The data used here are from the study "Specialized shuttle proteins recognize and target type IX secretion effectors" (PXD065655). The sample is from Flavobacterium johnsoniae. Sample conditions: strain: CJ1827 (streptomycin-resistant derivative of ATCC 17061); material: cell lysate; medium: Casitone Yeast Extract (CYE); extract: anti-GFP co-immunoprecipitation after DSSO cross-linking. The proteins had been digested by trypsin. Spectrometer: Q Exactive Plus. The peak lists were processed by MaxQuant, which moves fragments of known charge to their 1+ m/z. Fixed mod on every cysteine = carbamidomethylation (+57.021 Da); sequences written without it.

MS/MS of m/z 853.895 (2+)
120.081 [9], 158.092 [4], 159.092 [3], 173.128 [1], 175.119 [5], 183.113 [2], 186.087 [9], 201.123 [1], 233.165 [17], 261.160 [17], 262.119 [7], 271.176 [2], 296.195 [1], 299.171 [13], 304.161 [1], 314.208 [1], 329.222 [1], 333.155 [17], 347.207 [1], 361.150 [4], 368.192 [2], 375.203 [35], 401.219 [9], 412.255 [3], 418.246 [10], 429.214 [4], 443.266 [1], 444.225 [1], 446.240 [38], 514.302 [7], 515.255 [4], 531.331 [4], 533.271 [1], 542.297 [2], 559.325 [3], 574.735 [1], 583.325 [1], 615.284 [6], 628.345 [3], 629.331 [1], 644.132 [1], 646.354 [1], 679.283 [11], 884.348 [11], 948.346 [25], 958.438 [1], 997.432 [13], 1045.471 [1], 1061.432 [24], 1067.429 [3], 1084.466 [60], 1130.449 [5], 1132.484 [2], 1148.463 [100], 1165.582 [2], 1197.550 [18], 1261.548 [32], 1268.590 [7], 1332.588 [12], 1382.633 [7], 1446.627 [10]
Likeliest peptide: IFNAISLN[-17.0265]GDNM[+15.9949]NER [moderate, 70%]
Observed mass: 1705.775 Da
Ions assigned:
* 120.08 = imm(F)
* 158.09 = y1-NH3
* 173.13 = int(IS-CO)
* 175.12 = y1
* 183.11 = int(IS-H2O)
* 186.09 = int(NA)
* 201.12 = int(IS)
* 233.17 = a2
* 261.16 = b2
* 262.12 = int(FN)
* 296.20 = int(ISL-H2O)
* 299.17 = int(NAI)
* 304.16 = y2
* 314.21 = int(ISL)
* 333.16 = int(FNA)
* 347.21 = a3
* 375.20 = b3
* 418.25 = a4
* 429.21 = b4-NH3
* 446.24 = b4
* 531.33 = a5
* 542.30 = b5-NH3
* 559.33 = b5
* 574.74 = y10++
* 615.28 = y5-CH4SO
* 628.35 = b6-H2O
* 629.33 = b6-NH3
* 646.35 = b6
* 679.28 = y5
* 884.35 = y8-CH4SO
* 948.35 = y8
* 997.43 = y9-CH4SO
* 1061.43 = y9
* 1084.47 = y10-CH4SO
* 1130.45 = y10-H2O
* 1148.46 = y10
* 1197.55 = y11-CH4SO
* 1261.55 = y11
* 1268.59 = y12-CH4SO
* 1332.59 = y12
* 1382.63 = y13-CH4SO
* 1446.63 = y13